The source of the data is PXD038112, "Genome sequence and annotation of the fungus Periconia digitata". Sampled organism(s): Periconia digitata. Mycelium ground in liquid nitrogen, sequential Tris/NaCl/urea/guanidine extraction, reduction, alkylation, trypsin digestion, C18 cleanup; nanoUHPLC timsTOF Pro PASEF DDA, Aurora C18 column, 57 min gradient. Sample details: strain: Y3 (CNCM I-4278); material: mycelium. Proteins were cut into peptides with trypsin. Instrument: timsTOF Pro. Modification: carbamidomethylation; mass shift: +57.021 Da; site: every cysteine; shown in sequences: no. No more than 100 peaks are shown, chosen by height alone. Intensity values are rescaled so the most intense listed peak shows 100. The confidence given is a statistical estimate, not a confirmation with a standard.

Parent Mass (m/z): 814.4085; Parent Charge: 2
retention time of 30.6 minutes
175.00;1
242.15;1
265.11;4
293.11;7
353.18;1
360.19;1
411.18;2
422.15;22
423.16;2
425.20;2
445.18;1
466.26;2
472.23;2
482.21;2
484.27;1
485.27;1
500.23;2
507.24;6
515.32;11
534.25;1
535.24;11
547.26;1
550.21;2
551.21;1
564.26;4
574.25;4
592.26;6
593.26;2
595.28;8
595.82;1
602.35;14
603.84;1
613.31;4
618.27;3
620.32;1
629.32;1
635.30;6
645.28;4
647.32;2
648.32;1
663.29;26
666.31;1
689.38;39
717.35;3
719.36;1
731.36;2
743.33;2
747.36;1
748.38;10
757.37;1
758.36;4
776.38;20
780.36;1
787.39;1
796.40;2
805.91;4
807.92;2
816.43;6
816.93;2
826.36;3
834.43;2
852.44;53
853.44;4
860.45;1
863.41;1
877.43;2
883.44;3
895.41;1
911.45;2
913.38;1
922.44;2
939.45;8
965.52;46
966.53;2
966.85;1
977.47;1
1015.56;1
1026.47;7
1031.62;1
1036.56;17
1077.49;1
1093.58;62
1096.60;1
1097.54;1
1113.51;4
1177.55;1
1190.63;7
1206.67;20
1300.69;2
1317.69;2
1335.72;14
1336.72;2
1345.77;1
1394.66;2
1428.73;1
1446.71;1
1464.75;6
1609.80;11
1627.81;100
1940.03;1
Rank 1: YEELGALYSSPALSK - confident, 99%
PTMs: none; Formula: C74H114N16O25; Precursor mass error: -7.2 ppm; Matched intensity: 82%; Source protein: Protein disulfide-isomerase (PDIGIT_LOCUS11602, A0A9W4UND8); Protein positions: 392-406; Protein's organism: Periconia digitata; Order not fixed by the main ion series: P11-L13, S14-K15
Ions assigned:
  242.15 int LGA
  293.11 b2
  422.15 b3
  423.16 b3 iso1
  507.24 a4
  515.32 y5
  535.24 b4
  564.26 a5
  574.25 b5-H2O
  592.26 b5
  593.26 b5 iso1
  602.35 y6
  603.84 y12(2+)
  635.30 a6
  645.28 b6-H2O
  663.29 b6
  689.38 y7
  748.38 a7
  758.36 b7-H2O
  776.38 b7
  834.43 y8-H2O
  852.44 y8
  853.44 y8 iso1
  911.45 a8
  939.45 b8
  965.52 y9
  966.53 y9 iso1
  1026.47 b9
  1036.56 y10
  1093.58 y11
  1113.51 b10
  1206.67 y12
  1317.69 y13-H2O
  1335.72 y13
  1336.72 y13 iso1
  1394.66 b13
  1464.75 y14
  1627.81 precursor